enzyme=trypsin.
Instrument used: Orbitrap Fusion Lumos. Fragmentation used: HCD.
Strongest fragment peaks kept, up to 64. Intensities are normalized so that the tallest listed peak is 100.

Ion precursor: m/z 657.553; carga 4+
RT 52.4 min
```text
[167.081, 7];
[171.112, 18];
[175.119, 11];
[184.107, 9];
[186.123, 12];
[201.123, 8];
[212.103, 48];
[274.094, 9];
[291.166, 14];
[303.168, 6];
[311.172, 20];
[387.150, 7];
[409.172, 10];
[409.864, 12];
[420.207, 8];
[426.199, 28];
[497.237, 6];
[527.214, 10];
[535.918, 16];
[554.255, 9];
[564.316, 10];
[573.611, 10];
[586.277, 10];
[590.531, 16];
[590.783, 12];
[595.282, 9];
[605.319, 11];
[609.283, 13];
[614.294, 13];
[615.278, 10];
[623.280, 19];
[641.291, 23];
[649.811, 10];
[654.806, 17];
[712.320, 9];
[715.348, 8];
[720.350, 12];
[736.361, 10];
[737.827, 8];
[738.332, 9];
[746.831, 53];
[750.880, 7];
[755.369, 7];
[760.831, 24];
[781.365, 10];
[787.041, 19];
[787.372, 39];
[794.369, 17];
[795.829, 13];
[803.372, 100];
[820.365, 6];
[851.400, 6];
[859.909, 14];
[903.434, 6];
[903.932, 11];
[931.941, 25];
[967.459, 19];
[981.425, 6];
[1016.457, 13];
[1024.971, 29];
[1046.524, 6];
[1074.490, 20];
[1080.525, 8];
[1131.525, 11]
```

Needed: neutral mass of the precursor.
2626.183 Da; that is (m/z − 1.00728) times 4.

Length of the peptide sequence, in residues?
Peptide length = 25 residues.

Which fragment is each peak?
291.166 y3 | 420.207 y4 | 605.319 y6 | 303.168 y6(2+) | 720.350 y7 | 654.806 y12(2+) | 712.320 y13(2+) | 795.829 y14(2+) | 1016.457 y19(2+) | 171.112 b2 | 186.123 y2-H2O | 595.282 y11-H2O(2+) | 746.831 y14-H3PO4(2+) | 803.372 y15-H3PO4(2+) | 859.909 y16-H3PO4(2+) | 903.434 y17-H3PO4(2+) | 931.941 y18-H3PO4(2+) | 967.459 y19-H3PO4(2+) | 1024.971 y20-H3PO4(2+) | 1074.490 y21-H3PO4(2+) | 1131.525 y22-H3PO4(2+) | 794.369 b9-NH3 | 184.107 int(PN-CO) | 201.123 int(SI) | 212.103 int(PN) | 311.172 int(VPN) | 426.199 int(PNVD) | 497.237 int(PNVDA) | 554.255 int(PNVDAG) | 903.932 y17-H3PO4(2+) 13C

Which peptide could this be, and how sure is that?
AVPNVDAGSIIS[+79.9663]DTERSDDGKESGK [0.98]